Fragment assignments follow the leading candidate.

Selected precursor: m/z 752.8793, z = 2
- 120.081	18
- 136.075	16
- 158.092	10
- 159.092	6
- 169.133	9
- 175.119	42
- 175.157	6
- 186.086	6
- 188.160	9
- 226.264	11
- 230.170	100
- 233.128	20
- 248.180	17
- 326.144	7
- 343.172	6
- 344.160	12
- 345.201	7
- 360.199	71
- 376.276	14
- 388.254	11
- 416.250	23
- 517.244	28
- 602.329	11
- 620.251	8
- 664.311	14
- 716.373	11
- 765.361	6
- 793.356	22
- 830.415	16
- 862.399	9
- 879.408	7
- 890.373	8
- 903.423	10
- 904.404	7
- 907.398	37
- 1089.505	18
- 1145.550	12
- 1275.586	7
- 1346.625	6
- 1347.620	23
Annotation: 175.119 = y1 +R, 360.199 = y3 +GQ, 903.423 = y8, 1089.505 = y9 +W, 416.250 = b1 +[TMT6plex]-W, 602.329 = b2 +W, 716.373 = b3 +N, 830.415 = b4 +N, 1145.550 = b7 +LSD, 158.092 = y1-NH3, 343.172 = y3-NH3, 388.254 = a1, 159.092 = imm. W, 230.170 = cleaved tag
Putative peptide: [TMT6plex]-WWNNLSDGQR (99%)
Mods: a TMT 6/10/11-plex tag on the N-terminus | Formula: C64[13C]4H98N19[15N]O19 | Share of listed intensity explained: 51% | Cleavages seen: 6 of 9 | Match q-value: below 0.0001 | Source protein: Presenilin-associated rhomboid-like protein, mitochondrial (PARL, Q9H300) | Position in protein: 158-167

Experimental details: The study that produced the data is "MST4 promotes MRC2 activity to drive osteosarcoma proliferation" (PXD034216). Sample species: Homo sapiens. Sample details: strain: SaOS-2; material: osteosarcoma cells; tmt mix: MST4 overexpression and empty vector control, three replicates each. Proteins were subjected to digestion with trypsin. The measurements used Orbitrap Fusion as the mass spectrometer and HCD for fragmentation.